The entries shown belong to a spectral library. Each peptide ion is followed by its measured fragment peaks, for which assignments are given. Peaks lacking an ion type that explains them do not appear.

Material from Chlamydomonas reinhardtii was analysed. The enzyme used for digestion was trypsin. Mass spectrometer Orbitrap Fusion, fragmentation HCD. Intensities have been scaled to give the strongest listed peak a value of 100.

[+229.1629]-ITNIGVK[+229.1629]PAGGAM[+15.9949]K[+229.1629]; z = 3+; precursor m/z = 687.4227
230.17 8 cleaved tag
315.26 2 a1
343.25 3 b1
376.28 3 y1
558.35 2 b3
585.38 2 y8-CH4SO²⁺
592.89 12 b7²⁺
617.37 1 y8²⁺
644.39 1 y5-CH4SO
663.42 3 y10-CH4SO²⁺
666.09 100 p-CH4SO³⁺
671.43 2 b4
676.94 2 b9²⁺
695.43 1 y10²⁺
705.45 1 b10²⁺
728.46 2 b5
769.48 1 b12²⁺
812.48 9 y7-CH4SO
827.51 6 b6
859.51 3 y13²⁺
876.48 5 y7
Estimated probability: 99%

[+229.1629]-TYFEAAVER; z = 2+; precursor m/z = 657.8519
136.08 14 Y immonium
158.09 15 y1-NH3
175.12 94 y1
230.17 76 cleaved tag
242.15 31 int AAV
287.13 13 y2-NH3
303.22 10 a1
331.22 25 b1
494.28 20 b2
545.31 38 y5
641.35 19 b3
648.84 23 p-H2O²⁺
674.35 10 y6
770.39 56 b4
821.41 27 y7
841.43 75 b5
912.47 100 b6
984.48 47 y8
1011.53 36 b7
Estimated probability: 99%

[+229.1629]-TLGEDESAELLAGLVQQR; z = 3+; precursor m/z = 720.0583
102.06 11 E immonium
158.09 10 y1-NH3
175.12 16 y1
230.17 21 cleaved tag
431.24 16 y3
473.33 30 a3
530.31 21 y4
630.36 13 b4
700.41 100 y6
745.39 19 b5
771.44 96 y7
874.44 29 b6
884.53 35 y8
943.45 32 b7-H2O
961.47 27 b7
997.62 15 y9
1032.51 20 b8
1161.55 82 b9
1274.63 27 b10
Estimated probability: 99%

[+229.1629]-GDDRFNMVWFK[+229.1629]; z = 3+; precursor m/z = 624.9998
120.08 30 F immonium
159.09 16 W immonium
230.17 53 cleaved tag
376.28 83 y1
402.22 46 b2
467.73 12 b6²⁺
517.25 31 b3
523.34 67 y2
533.25 17 b7²⁺
582.79 14 b8²⁺
656.32 16 b4-NH3
675.83 18 b9²⁺
678.88 23 y8²⁺
679.38 26 y8²⁺ 13C
709.43 100 y3
736.39 81 y9²⁺
803.39 15 b5-NH3
808.49 29 y4
917.43 43 b6-NH3
1048.48 17 b7-NH3
1147.54 17 b8-NH3
1164.57 24 b8
Estimated probability: 99%